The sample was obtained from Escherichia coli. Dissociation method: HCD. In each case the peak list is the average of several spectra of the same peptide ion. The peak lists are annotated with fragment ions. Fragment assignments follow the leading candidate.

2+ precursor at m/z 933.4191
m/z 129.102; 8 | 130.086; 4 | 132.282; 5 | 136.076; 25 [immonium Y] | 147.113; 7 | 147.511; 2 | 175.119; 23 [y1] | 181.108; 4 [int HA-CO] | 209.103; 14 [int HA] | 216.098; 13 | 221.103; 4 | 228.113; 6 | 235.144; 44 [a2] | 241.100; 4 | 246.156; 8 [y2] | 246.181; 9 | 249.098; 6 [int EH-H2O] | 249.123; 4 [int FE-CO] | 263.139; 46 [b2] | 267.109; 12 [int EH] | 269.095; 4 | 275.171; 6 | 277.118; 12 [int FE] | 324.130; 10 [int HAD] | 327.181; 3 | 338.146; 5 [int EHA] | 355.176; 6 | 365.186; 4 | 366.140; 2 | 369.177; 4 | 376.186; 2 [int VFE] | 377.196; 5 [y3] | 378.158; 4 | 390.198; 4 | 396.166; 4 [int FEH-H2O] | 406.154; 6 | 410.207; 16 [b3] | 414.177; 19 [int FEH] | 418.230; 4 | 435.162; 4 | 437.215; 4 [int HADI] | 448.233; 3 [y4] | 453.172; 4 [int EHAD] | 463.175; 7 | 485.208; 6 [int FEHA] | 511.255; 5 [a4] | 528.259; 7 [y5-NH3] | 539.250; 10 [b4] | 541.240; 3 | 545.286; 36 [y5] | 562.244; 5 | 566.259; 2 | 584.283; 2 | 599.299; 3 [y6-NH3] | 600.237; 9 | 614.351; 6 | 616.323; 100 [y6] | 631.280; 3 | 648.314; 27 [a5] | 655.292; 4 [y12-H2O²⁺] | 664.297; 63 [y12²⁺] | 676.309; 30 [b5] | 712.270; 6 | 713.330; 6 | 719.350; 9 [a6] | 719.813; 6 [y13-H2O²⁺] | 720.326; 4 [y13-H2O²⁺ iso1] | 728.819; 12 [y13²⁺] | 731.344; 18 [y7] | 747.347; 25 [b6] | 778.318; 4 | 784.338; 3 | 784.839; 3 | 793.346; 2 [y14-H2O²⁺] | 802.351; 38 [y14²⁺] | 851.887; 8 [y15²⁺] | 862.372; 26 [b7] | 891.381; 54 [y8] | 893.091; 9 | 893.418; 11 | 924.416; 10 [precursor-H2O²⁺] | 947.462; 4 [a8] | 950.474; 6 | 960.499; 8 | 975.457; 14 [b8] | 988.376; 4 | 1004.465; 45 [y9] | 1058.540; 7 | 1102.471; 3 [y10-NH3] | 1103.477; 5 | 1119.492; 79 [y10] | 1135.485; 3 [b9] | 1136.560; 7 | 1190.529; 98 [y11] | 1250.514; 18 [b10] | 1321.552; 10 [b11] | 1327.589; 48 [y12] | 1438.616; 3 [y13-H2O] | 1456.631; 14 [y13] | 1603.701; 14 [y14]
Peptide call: YVFEHADIC[Carbamidomethyl]DAPAMAR
Reliability: 0.99
Runners-up: none in contention
Molecular formula: C81H120N22O25S2
Calculated monoisotopic mass: 1864.8236 Da
Explained intensity: 83%
Bond coverage: 15 of 15
Organism: Escherichia coli